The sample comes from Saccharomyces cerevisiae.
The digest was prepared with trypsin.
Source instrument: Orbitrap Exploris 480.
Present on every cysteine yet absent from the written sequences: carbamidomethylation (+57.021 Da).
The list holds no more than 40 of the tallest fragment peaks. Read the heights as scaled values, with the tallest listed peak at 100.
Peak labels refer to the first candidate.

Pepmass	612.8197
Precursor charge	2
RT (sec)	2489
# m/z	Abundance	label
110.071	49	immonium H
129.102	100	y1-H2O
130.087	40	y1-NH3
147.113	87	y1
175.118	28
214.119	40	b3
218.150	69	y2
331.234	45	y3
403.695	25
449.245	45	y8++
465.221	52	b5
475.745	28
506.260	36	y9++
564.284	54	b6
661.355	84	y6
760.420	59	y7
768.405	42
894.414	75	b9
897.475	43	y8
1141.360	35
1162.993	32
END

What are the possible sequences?
1. GGVNHVSQDLAK, 99%

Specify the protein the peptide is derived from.
Protein FMP32, mitochondrial (FMP32, P43557), residues 64 to 75.

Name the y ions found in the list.
y1, y2, y3, y6, y7, y8 and y9.

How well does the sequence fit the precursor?
Calculated m/z: 612.8202; error: -0.8 ppm.

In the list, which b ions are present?
b3, b5, b6 and b9.